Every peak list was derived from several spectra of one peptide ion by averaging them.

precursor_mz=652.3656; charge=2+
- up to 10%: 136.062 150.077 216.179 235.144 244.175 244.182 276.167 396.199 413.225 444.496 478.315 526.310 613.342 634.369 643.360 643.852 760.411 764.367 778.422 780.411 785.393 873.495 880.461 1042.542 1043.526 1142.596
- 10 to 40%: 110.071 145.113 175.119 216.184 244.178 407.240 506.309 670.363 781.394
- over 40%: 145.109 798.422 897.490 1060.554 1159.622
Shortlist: {"[+144.1021]-VYVQGSLHTR": "99%"}
Modified residues: an iTRAQ 4-plex tag on the N-terminus
Formula: C55[13C]3H94N17[15N]O16
Intensity explained: 77%
Annotation: {"175.12": "y1 +R", "276.17": "y2 +T", "413.23": "y3 +H", "526.31": "y4 +L", "613.34": "y5 +S", "670.36": "y6 +G", "798.42": "y7 +Q", "897.49": "y8 +V", "1060.55": "y9 +Y", "244.18": "b1 +[+144.1021]-V", "407.24": "b2 +Y", "506.31": "b3 +V", "634.37": "b4 +Q", "778.42": "b6 +GS", "396.20": "y3-NH3", "780.41": "y7-H2O", "781.39": "y7-NH3", "880.46": "y8-NH3", "1042.54": "y9-H2O", "1043.53": "y9-NH3", "760.41": "b6-H2O", "873.50": "b7-H2O", "216.18": "a1", "478.32": "a3", "643.36": "precursor-H2O(2+)", "643.85": "precursor-NH3(2+)", "110.07": "H immonium", "145.11": "whole tag"}

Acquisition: Taxon: Plasmodium falciparum. The method of fragmentation was HCD.